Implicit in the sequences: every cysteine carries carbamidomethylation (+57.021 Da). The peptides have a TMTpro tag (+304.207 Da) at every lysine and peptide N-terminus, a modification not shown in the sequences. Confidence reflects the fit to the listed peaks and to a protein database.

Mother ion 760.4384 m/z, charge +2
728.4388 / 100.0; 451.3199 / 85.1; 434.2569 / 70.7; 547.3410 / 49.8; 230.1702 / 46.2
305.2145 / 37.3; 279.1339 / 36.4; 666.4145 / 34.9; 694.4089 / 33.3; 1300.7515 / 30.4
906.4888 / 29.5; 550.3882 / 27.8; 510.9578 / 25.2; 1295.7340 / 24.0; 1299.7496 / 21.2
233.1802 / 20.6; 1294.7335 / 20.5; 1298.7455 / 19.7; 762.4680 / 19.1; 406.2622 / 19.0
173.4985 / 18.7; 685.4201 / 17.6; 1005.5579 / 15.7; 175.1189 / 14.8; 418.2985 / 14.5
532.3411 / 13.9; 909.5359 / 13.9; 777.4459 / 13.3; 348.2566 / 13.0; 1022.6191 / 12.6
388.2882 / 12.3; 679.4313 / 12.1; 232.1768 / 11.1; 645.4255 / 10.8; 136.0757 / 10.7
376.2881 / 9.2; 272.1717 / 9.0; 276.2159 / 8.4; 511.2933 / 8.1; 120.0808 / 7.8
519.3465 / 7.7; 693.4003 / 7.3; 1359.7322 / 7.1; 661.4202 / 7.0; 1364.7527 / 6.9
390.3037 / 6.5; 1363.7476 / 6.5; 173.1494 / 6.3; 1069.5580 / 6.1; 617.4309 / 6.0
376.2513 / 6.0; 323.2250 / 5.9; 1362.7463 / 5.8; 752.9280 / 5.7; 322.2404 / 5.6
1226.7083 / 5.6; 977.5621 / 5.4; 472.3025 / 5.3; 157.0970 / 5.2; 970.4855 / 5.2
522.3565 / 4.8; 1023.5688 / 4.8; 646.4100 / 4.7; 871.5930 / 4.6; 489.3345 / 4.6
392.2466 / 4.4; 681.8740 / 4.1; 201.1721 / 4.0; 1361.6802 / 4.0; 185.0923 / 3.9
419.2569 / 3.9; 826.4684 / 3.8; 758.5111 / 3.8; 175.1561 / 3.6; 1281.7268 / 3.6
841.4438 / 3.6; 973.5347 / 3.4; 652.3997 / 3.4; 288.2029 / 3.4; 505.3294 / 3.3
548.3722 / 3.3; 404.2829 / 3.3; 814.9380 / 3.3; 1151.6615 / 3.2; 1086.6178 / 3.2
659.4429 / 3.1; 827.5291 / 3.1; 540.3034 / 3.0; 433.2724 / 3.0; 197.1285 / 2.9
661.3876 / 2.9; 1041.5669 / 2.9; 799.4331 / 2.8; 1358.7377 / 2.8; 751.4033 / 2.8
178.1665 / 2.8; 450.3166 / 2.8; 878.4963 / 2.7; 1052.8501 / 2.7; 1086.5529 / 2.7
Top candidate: ELFM[+15.9949]EVK [99%]
Chemical formula: C57[13C]14H116N10[15N]4O19S; Monoisotopic mass: 1518.8613 Da; Explained intensity: 50%; Backbone bonds with an ion: 6 of 6; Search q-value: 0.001; Order taken from the database: none
Fragment ions: 120.08 [imm(F)]; 305.21 [whole tag]; 406.26 [a1+]; 434.26 [b1+]; 451.32 [y1+]; 519.35 [a2+]; 547.34 [b2+]; 550.39 [y2+]; 661.42 [y3-H2O+]; 666.41 [a3+]; 679.43 [y3+]; 694.41 [b3+]; 728.44 [prec-CH4SO++]; 762.47 [y4-CH4SO+]; 777.45 [b4-CH4SO+]; 826.47 [y4+]; 841.44 [b4+]; 906.49 [b5-CH4SO+]; 909.54 [y5-CH4SO+]; 970.49 [b5+]; 973.53 [y5+]; 1005.56 [b6-CH4SO+]; 1022.62 [y6-CH4SO+]; 1041.57 [a6+]; 1069.56 [b6+]; 1086.62 [y6+]

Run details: Source organism: Rattus norvegicus. Experimental condition: material: whole brain. Digestion protease: trypsin. The spectra come from Orbitrap Fusion, and fragmentation was by HCD.